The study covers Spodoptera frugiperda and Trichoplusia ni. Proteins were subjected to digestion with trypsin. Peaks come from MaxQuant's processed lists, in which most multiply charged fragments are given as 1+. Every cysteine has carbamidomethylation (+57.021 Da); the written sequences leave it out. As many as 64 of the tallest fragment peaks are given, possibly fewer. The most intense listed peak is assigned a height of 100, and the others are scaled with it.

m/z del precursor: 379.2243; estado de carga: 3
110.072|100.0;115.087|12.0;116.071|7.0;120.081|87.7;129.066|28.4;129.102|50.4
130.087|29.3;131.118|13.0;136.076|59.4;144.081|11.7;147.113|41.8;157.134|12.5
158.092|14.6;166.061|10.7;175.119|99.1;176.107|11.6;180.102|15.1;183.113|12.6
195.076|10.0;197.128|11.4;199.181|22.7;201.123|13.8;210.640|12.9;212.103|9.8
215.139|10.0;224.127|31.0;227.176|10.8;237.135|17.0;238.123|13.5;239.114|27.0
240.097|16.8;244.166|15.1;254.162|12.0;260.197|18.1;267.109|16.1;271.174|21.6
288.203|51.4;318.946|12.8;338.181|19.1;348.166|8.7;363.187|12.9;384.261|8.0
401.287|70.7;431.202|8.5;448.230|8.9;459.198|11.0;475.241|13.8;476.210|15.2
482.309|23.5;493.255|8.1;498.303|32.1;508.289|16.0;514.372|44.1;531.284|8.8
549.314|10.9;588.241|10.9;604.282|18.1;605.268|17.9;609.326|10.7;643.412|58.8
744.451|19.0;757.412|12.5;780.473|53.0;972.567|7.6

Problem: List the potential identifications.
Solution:
1) QQVHEILIR - confident, 99%

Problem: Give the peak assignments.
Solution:
- Imm-H, 110.072
- y1, 175.119
- y3, 401.287
- y5, 643.412
- y6, 780.473
- y2, 288.203
- y4, 514.372
- b2-H2O, 239.114
- internal IL-CO, 199.181
- y2-NH3, 271.174
- b3-H2O, 338.181
- b5-H2O, 604.282
- b5-NH3, 605.268
- internal VH, 237.135
- b2-NH3, 240.097
- internal HE, 267.109
- y1-NH3, 158.092
- b4-H2O, 475.241
- b4-H2O++, 238.123
- internal IL, 227.176
- b4, 493.255
- y3-NH3, 384.261

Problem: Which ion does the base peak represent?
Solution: The signal at m/z 110.072 corresponds to Imm-H, namely the immonium ion of histidine.

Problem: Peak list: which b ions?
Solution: b4.